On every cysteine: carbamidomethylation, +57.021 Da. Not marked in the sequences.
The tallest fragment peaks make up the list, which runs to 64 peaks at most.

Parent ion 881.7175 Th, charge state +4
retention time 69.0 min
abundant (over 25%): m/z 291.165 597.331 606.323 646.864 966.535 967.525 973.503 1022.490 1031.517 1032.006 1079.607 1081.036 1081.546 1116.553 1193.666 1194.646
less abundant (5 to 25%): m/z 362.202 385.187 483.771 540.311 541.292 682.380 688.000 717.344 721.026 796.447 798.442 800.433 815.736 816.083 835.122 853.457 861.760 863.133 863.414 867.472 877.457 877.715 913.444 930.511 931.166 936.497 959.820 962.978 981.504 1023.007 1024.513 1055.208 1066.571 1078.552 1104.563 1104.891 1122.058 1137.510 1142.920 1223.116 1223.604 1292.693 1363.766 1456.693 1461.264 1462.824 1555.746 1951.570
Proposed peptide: VLDAVRGSPAINVAVHVFRKAADDTWEPFASGK
Reliability: 0.99
Error: +1.1 ppm | Bonds covered: 16 of 32 | Source protein: Transthyretin (TTR, P02766) | Protein positions: 36-68 | Measured neutral mass: 3522.841 Da
Annotated peaks: 291.165 y3, 362.202 y4, 483.771 b10(2+), 540.311 b11(2+), 597.331 b12(2+), 606.323 y6, 646.864 b13(2+), 682.380 b14(2+), 688.000 y18(3+), 717.344 y7-H2O, 721.026 y19(3+), 796.447 b23(3+), 798.442 b8, 800.433 b16(2+), 815.736 y22(3+), 853.457 y23(3+), 877.457 parent-NH3(4+), 877.715 parent-NH3(4+) isotope, 913.444 y16(2+), 930.511 b26(3+), 962.978 y17(2+), 966.535 b10, 973.503 b27(3+), 1022.490 y9, 1023.007 y18-NH3(2+), 1031.517 y18(2+), 1078.552 b30(3+), 1079.607 b11, 1081.036 y19(2+), 1081.546 y19(2+) isotope, 1104.563 y31(3+), 1104.891 y31(3+) isotope, 1116.553 y20(2+), 1137.510 y10, 1193.666 b12, 1223.116 y22(2+), 1363.766 b14, 1462.824 b15

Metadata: The sample analysed here came from Homo sapiens. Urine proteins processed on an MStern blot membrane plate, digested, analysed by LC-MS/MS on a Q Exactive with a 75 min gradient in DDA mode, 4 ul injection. The sample: material: urine; method: MStern blot, Q Exactive, 75 min gradient, DDA. The peptides result from digestion with trypsin. Precursor fragmentation: HCD.